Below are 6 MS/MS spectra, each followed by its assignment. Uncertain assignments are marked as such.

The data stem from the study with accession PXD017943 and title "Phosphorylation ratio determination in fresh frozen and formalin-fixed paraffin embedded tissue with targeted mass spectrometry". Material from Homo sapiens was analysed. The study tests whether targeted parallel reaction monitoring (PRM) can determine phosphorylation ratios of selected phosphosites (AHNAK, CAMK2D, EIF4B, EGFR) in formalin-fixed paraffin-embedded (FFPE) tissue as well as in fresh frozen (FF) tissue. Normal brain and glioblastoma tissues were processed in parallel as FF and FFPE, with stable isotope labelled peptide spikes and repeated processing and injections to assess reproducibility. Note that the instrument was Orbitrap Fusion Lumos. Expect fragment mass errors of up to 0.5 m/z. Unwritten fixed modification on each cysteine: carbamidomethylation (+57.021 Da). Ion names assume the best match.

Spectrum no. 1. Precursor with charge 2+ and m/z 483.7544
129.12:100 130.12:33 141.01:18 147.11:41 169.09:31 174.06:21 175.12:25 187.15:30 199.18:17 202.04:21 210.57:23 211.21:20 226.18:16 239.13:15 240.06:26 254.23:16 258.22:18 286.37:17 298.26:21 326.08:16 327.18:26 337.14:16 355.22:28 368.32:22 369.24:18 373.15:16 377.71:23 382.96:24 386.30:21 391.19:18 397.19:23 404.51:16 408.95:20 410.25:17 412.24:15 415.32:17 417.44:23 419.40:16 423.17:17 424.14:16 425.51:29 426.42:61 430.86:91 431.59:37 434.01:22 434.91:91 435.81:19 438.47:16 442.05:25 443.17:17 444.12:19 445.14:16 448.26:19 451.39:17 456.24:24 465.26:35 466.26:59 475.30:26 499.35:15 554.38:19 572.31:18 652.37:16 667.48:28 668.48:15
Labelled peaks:
* 147.11 = y1
* 652.37 = y5
* 129.12 = y1-H2O
* 327.18 = y3-H3PO4
* 426.42 = y4-H3PO4
* 554.38 = y5-H3PO4
* 298.26 = b3-NH3
* 434.91 = precursor-H3PO4 2+
Leading candidate: SLNKVPT[+79.9663]K - probable, 95%
Modified residues: phosphorylation on T7
Theoretical neutral mass: 965.4947 Da
Protein match: ERI1 exoribonuclease 2 (ERI2, A8K979)
Taxon: Homo sapiens
Residues whose order the peaks leave open: S1-N3, K4-T7

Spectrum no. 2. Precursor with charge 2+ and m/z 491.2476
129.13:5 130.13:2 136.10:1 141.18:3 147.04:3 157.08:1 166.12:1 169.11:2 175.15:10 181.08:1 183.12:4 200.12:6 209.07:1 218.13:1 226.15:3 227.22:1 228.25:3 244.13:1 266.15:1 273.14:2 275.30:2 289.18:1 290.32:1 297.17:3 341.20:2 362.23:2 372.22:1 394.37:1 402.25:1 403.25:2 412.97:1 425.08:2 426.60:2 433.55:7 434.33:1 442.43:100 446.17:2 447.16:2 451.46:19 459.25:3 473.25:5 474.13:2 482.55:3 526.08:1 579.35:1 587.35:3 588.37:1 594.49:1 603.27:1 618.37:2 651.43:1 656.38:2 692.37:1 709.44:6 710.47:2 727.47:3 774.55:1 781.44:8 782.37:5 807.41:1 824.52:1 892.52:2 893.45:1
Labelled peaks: none made
Leading candidate: no peptide assigned

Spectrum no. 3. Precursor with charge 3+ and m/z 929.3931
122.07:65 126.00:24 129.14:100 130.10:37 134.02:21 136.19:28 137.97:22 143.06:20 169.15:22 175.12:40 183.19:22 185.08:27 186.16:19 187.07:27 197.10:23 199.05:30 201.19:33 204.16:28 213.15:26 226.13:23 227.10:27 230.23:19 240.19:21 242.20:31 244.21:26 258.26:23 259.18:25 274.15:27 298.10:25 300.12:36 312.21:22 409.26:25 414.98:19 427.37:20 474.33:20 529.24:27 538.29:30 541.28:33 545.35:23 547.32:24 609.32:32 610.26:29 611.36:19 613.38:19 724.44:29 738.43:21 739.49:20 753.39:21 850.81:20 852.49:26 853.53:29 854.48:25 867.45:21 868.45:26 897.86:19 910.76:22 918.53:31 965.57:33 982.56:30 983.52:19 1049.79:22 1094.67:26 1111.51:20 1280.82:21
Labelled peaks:
* 175.12 = y1
* 409.26 = y3
* 538.29 = y4
* 609.32 = y5
* 738.43 = y6
* 867.45 = y7
* 982.56 = y8
* 1111.51 = y9
* 242.20 = b2
* 122.07 = b2 2+
* 541.28 = b5
* 753.39 = b7
* 852.49 = b8
* 965.57 = b9
* 1094.67 = b10
* 244.21 = y2-H2O
* 1280.82 = y23-H3PO4 2+ or b12
* 983.52 = y8 iso1
Leading candidate: KLPSDPDVLEGEVT[+79.9663]DEDEEAEM[+15.9949]SR - confident, 99%
Modified residues: phosphorylation on T14 and oxidation on M22
Theoretical neutral mass: 2785.1525 Da
Protein match: Inactive phospholipase C-like protein 1 (PLCL1, Q15111)
Taxon: Homo sapiens
Residues whose order the peaks leave open: K1-L2, P3-D5, P6-D7, G11-D15, M22-S23

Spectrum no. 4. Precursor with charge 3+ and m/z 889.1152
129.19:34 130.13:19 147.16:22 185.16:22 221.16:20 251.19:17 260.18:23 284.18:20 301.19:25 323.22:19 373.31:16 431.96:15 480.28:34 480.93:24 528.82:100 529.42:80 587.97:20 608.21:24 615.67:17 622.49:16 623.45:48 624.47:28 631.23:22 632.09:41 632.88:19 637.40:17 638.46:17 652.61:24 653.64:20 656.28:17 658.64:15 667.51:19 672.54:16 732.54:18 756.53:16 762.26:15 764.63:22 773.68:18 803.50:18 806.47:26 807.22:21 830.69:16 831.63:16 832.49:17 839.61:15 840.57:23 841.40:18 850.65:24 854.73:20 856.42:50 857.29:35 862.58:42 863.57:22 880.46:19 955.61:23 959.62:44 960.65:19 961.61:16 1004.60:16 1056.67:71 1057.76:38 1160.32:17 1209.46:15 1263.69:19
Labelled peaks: none made
Leading candidate: no peptide assigned

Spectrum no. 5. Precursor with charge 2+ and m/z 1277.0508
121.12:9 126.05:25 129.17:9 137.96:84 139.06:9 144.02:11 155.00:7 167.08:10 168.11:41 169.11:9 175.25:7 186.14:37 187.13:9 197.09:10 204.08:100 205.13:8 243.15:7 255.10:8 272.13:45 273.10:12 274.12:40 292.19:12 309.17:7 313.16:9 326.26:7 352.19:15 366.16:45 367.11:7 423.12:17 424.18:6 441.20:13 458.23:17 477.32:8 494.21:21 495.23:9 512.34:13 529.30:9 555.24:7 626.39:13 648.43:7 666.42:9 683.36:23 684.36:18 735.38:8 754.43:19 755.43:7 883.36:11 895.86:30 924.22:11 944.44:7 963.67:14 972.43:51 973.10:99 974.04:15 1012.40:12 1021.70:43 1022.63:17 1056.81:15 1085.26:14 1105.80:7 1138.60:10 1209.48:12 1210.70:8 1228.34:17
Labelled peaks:
* 175.25 = y1
* 272.13 = y2
* 458.23 = y4
* 529.30 = y5
* 626.39 = y6
* 683.36 = y7
* 754.43 = y8
* 883.36 = y9
* 1012.40 = y10
* 895.86 = y18 2+
* 944.44 = y19 2+
* 973.10 = y20 2+
* 1021.70 = y21 2+
* 1105.80 = y23 2+
* 129.17 = b2
* 441.20 = b6
* 512.34 = b7
* 666.42 = b9
* 255.10 = y2-NH3
* 1138.60 = y12-H3PO4
* 1209.48 = y13-H3PO4
* 972.43 = y21-H3PO4 2+
* 1085.26 = y24-H3PO4 2+
* 326.26 = b5-H2O
* 423.12 = b6-H2O
* 494.21 = b7-H2O
* 648.43 = b9-H2O
* 735.38 = a10
* 1056.81 = y22 2+ or y23-H3PO4 2+
* 1228.34 = precursor-H3PO4 2+
* 424.18 = b6-H2O iso1
* 755.43 = y8 iso1
Leading candidate: GAASGPAPGPGPAEEAGS[+79.9663]EEAGPAGEPR - confident, 99%
Modified residues: phosphorylation on S18
Theoretical neutral mass: 2552.0817 Da
Protein match: Potassium/sodium hyperpolarization-activated cyclic nucleotide-gated channel 2 (HCN2, Q9UL51)
Taxon: Homo sapiens
Residues whose order the peaks leave open: G1-A2, A3-G5, G11-S18, G25-E26

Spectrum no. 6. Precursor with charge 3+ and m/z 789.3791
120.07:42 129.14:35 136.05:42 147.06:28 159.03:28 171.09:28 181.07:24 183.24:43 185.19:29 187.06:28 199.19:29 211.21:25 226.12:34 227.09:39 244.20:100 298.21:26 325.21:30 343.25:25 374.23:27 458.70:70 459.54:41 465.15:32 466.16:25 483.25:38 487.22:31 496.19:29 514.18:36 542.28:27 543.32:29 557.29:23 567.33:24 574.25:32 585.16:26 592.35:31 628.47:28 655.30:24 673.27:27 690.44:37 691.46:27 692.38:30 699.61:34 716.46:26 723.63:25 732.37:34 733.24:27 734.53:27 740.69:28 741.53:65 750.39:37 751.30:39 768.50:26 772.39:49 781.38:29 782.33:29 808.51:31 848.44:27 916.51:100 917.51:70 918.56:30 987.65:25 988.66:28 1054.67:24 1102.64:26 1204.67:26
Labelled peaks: none made
Leading candidate: unidentified